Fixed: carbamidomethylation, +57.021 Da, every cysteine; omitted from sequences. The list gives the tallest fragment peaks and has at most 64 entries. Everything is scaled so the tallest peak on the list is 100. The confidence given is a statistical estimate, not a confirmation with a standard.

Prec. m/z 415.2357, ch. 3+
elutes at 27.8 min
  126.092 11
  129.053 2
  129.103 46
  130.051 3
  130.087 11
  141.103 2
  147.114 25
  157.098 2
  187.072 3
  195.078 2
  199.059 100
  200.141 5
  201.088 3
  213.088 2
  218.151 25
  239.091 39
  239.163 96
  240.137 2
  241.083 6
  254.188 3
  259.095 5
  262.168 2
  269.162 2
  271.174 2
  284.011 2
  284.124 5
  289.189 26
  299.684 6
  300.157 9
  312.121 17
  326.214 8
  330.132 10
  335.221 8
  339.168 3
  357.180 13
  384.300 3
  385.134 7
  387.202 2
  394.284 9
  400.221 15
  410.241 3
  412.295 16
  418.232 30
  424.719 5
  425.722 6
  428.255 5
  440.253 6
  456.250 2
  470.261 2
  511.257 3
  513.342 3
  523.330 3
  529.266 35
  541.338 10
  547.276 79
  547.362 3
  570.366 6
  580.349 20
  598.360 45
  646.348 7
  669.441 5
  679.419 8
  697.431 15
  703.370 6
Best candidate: [+42.0106]-KIKEGVEEAAK (90%) / KIK[+42.0106]EGVEEAAK (5%)
Localization is not certain.
PTMs: acetylation on the N-terminus | Theoretical neutral mass: 1242.6820 Da | Precursor error: +2.7 ppm | Bonds covered: 8 of 10 | Protein match: Mitochondrial import inner membrane translocase subunit TIM44 (TIMM44, O43615) | Protein positions: 144-154
Peak identities, taking the likeliest candidate:
ion	m/z
y(1)-H2O	129.103
y(1)-NH3	130.087
y(1)	147.114
int(GV)	157.098
int(EG)	187.072
y(2)-H2O	200.141
int(EA)	201.088
y(2)	218.151
int(EE-H2O)	241.083
int(EE)	259.095
b(4)-H2O(2+)	262.168
b(4)(2+)	271.174
y(3)	289.189
b(5)(2+)	299.684
int(EEA-H2O)	312.121
int(EEA)	330.132
a(3)	384.300
b(3)-H2O	394.284
y(4)-H2O	400.221
b(3)	412.295
y(4)	418.232
int(IKEG)	428.255
a(4)	513.342
b(4)-H2O	523.330
y(5)-H2O	529.266
b(4)	541.338
y(5)	547.276
a(5)	570.366
b(5)-H2O	580.349
b(5)	598.360
y(6)	646.348
b(6)-H2O	679.419
b(6)	697.431
y(7)	703.370

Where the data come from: Sample: Homo sapiens. Cleavage enzyme: trypsin. Frag. method: HCD.